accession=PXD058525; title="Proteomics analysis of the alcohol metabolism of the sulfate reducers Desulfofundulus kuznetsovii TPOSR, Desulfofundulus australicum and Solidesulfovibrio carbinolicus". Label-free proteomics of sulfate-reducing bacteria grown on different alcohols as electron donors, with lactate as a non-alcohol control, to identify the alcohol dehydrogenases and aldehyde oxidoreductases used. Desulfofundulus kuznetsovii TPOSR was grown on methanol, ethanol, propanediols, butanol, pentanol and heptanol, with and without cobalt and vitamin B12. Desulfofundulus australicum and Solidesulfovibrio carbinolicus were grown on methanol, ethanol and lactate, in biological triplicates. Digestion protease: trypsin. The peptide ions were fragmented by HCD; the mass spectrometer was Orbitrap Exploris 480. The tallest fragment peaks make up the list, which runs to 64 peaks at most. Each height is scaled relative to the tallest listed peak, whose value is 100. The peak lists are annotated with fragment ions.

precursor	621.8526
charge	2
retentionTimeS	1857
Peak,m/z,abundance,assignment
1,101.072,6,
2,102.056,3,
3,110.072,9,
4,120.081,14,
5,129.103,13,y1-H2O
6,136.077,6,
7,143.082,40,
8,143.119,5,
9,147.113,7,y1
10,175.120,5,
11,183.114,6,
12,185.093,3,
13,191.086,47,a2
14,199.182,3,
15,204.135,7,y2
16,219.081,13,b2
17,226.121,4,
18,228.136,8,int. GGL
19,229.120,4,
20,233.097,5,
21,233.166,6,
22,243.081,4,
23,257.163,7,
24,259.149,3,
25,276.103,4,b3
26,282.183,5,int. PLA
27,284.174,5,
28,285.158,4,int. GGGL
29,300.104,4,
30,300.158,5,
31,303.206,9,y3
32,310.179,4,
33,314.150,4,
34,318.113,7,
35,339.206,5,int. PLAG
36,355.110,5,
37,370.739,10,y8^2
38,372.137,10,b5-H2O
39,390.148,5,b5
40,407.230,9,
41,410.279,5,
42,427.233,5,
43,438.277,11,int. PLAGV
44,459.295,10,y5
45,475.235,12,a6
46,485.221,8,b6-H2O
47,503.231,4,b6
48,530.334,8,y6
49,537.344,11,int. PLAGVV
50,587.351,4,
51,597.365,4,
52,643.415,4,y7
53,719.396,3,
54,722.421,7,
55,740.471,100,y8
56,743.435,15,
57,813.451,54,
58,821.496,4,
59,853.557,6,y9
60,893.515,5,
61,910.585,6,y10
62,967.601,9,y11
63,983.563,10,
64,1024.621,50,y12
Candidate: SMGGGLPLAGVVGK - secure
Modifications: none | Bond coverage: 11 of 13 | Source protein: 4-aminobutyrate--2-oxoglutarate transaminase (gabT, A0A4V0YQW3) | Residues: 280-293 | Order not shown by the fragments: S1-M2, G10-V11
Likely also present: EMGLPEELAVR [z=2] - y1 175.12, b3 318.11, y5 587.35, y7 813.45, y9 983.56